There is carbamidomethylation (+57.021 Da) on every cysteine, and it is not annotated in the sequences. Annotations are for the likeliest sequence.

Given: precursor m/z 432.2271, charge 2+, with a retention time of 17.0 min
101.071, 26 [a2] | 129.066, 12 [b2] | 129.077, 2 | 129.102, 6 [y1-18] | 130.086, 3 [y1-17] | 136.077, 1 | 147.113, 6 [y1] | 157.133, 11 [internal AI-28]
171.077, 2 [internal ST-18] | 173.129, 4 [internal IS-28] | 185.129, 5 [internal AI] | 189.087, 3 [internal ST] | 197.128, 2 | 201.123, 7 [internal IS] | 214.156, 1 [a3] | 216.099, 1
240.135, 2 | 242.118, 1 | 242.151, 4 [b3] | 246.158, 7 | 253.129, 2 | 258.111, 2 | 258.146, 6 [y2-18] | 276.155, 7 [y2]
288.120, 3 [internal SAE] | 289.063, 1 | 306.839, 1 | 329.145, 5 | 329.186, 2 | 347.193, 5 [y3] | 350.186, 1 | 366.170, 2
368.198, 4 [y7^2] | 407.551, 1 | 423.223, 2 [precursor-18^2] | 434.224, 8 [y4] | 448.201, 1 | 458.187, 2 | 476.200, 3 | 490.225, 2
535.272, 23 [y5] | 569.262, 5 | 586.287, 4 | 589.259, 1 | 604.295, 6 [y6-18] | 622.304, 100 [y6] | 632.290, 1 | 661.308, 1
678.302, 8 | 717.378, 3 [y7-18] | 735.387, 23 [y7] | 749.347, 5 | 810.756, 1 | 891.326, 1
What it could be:
* GAISTSAEK (99%)
Mods: none
Molecular formula: C35H62N10O15
Calculated monoisotopic mass: 862.4396 Da
Matched intensity: 80%
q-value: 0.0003
Organism: Ramazzottius varieornatus
Measured neutral mass: 862.440 Da

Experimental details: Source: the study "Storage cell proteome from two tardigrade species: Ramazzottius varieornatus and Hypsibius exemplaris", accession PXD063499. The study's record names Ramazzottius varieornatus and Hypsibius exemplaris. Experimental condition: material: storage cells; treatment: starved 48 h. Proteins were proteolysed with trypsin. Instrument used: Orbitrap Exploris 480. Fragmentation used: HCD.